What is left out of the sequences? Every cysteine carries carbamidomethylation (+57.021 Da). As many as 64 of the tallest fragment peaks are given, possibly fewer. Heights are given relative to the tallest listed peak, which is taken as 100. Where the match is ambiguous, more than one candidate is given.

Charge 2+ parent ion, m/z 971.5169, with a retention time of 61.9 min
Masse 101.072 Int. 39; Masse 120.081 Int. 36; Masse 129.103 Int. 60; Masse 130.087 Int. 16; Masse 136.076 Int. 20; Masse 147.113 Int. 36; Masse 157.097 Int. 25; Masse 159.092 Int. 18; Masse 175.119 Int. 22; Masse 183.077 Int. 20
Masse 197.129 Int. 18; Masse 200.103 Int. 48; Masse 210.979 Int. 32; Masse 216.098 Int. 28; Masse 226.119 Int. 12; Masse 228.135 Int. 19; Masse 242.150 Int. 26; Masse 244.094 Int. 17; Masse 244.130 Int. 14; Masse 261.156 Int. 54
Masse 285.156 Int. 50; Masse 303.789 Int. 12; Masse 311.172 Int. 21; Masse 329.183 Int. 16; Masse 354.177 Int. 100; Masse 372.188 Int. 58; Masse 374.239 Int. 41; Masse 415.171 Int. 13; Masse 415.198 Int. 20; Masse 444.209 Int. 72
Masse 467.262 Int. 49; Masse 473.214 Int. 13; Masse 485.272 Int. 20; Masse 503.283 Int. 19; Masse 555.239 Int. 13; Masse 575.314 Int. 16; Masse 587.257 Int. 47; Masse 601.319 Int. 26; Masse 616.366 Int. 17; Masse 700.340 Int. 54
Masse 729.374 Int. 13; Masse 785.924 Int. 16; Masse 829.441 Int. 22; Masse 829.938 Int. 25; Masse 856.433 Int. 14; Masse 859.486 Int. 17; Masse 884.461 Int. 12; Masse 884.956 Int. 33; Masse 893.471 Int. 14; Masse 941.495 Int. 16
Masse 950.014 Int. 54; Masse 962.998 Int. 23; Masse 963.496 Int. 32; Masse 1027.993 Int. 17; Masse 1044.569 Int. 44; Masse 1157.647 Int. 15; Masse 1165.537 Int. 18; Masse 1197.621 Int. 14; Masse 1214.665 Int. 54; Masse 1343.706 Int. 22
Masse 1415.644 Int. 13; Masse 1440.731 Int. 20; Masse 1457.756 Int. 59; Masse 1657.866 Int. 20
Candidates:
1) (+43.01)-LQSLNEGLGQDKLELNK | 90%
Mods: carbamylation on the N-terminus | Formula: C82H140N24O30 | Precursor error: +1.3 ppm | Share of listed intensity explained: 66% | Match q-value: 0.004
Peak annotations:
- 101.072: imm Q
- 129.103: a1
- 130.087: y1-NH3
- 147.113: y1
- 157.097: b1
- 216.098: int QS
- 228.135: int LN
- 244.094: int NE
- 244.130: y2-NH3
- 261.156: y2
- 285.156: b2
- 311.172: int QSL-H2O
- 329.183: int QSL
- 354.177: b3-H2O
- 372.188: b3
- 374.239: y3
- 444.209: int SLNE
- 467.262: b4-H2O
- 485.272: b4
- 503.283: y4
- 616.366: y5
- 785.924: y14^2
- 829.441: y15^2
- 829.938: y15^2+i
- 859.486: y7
- 884.461: y16-H2O^2
- 884.956: y16-NH3^2
- 893.471: y16^2
- 962.998: p-NH3^2
- 963.496: p-NH3^2+i
- 1044.569: y9
- 1157.647: y10
- 1214.665: y11
- 1343.706: y12
- 1440.731: y13-NH3
- 1457.756: y13
- 1657.866: y15

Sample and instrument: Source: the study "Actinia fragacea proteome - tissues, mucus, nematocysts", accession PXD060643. The sample derives from Actinia fragacea. The sample: extract: SDT buffer protein extract, trypsin digest. Proteins were subjected to digestion with trypsin. The peptide ions were fragmented by HCD; the mass spectrometer was Q Exactive HF.